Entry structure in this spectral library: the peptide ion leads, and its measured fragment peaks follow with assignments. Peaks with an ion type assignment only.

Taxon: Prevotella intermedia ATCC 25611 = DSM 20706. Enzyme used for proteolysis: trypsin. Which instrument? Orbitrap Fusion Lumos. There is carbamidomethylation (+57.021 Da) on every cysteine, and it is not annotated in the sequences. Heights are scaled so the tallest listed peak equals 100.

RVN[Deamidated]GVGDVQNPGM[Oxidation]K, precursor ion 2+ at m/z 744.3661
129.102, 6 (y1-H2O)
130.086, 2 (y1-NH3)
147.113, 5 (y1)
155.081, 2 (int PG)
212.104, 1 (int NP)
228.182, 2 (a2)
230.150, 4 (y2-CH4SO)
256.177, 8 (b2)
269.124, 1 (int NPG)
294.148, 6 (y2)
302.117, 3 (int PGM[Oxidation])
354.176, 3 (b3-NH3)
371.203, 56 (b3)
384.224, 24 (y4-CH4SO)
430.211, 2 (y4-H2O)
448.222, 22 (y4)
463.739, 2 (b9(2+))
498.266, 5 (y5-CH4SO)
520.758, 2 (b10(2+))
527.295, 2 (b5)
562.265, 5 (y5)
597.797, 1 (b12(2+))
626.325, 2 (y6-CH4SO)
699.342, 19 (b7)
712.368, 100 (parent-CH4SO(2+))
725.394, 5 (y7-CH4SO)
735.360, 4 (parent-H2O(2+))
735.855, 5 (parent-NH3(2+))
789.393, 3 (y7)
798.410, 7 (b8)
897.440, 1 (y9-CH4SO)
898.471, 3 (a9)
926.467, 15 (b9)
1012.516, 10 (a10)
1023.485, 5 (b10-NH3)
1040.511, 39 (b10)
1053.532, 19 (y11-CH4SO)
1117.528, 10 (y11)
1166.589, 1 (a12)
1168.554, 4 (y12-CH4SO)
1177.555, 1 (b12-NH3)
1194.582, 7 (b12)
1232.556, 2 (y12)
1277.622, 2 (b13-CH4SO)
1341.623, 1 (b13)
Assignment confidence: 0.99